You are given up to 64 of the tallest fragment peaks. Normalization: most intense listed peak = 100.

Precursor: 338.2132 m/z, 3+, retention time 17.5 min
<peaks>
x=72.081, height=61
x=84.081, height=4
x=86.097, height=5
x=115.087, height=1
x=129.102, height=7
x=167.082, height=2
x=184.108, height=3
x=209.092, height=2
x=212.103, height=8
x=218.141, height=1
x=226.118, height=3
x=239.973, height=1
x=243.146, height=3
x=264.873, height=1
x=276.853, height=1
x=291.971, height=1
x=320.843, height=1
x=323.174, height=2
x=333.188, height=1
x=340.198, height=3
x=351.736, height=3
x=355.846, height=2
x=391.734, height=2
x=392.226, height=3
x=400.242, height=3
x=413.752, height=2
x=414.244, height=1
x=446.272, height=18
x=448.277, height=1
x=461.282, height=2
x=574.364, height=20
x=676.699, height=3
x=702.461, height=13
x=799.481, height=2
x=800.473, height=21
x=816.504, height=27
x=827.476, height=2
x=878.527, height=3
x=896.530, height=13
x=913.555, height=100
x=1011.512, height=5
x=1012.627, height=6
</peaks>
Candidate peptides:
#1 VPNKKGTRL (confidence 0.99)
Calculated mass: 1011.6189 Da
Error: -1.1 ppm
Explained intensity: 81%
Cleavages seen: 5 of 8
Organism: Homo sapiens
Neutral mass: 1011.618 Da
Assignments: 72.08 Imm-V | 84.08 Imm-K-NH3 | 86.10 Imm-L/I | 184.11 PN-CO internal | 212.10 PN internal | 243.15 NK internal | 340.20 PNK internal | 351.74 y6 2+ | 400.24 y7-NH3 2+ | 446.27 y4 | 448.28 y8-H2O 2+ | 574.36 y5 | 702.46 y6 | 799.48 y7-NH3 | 816.50 y7 | 896.53 y8-NH3 | 913.56 y8 | 1012.63 precursor

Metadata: Sampled organism(s): Homo sapiens. Was there a digestion step? No, the peptides were measured without protease treatment. Measured on orbitrap.